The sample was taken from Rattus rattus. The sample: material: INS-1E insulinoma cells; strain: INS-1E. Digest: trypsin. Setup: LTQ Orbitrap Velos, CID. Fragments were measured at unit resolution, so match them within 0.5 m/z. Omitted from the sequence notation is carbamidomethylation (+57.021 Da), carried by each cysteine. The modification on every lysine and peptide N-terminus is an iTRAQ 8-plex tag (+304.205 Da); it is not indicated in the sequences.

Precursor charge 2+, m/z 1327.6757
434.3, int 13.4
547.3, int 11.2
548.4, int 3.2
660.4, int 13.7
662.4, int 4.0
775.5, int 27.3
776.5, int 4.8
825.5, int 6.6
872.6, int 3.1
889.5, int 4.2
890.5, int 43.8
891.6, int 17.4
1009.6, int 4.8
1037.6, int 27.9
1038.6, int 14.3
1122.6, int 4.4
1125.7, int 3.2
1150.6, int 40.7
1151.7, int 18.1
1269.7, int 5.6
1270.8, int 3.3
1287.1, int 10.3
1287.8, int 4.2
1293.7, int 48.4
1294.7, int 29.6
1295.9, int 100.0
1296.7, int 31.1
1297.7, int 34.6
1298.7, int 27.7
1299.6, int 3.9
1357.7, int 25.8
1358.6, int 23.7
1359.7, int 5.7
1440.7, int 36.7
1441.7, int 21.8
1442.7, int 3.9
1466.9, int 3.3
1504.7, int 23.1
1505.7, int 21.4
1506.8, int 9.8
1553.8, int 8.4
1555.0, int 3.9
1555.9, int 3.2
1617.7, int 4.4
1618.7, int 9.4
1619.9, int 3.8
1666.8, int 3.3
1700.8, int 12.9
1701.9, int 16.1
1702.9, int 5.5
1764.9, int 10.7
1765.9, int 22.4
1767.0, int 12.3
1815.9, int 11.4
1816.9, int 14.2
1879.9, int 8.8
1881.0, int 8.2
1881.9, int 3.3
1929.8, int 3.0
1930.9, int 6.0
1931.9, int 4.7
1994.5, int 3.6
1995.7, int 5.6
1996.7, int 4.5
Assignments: 889.5 [y6]; 1357.7 [y11]; 1504.7 [y12]; 1617.7 [y13]; 1764.9 [y14]; 1879.9 [y15]; 434.3 [b1]; 547.3 [b2]; 660.4 [b3]; 775.5 [b4]; 890.5 [b5]; 1037.6 [b6]; 1150.6 [b7]; 1297.7 [b8]; 1666.8 [b12]; 1765.9 [b13]; 872.6 [b5-H2O]; 1009.6 [a6]; 1122.6 [a7]; 1269.7 [a8]; 548.4 [b2 iso1]; 776.5 [b4 iso1]; 891.6 [b5 iso1]; 1038.6 [b6 iso1]; 1151.7 [b7 iso1]; 1298.7 [b8 iso1]; 1358.6 [y11 iso1]; 1505.7 [y12 iso1]; 1767.0 [b13 iso1]; 1881.0 [y15 iso1]
Interpretation: ELIDDFIFPASNVYLQYM[+15.9949]R - 0.99
Modifications: oxidation on M18
Elemental formula: C116[13C]7H184N27[15N]O35S
Precursor mass error: -1.4 ppm
Source protein: ubiquitinyl hydrolase 1 (Usp9x, A0A0G2K2C7)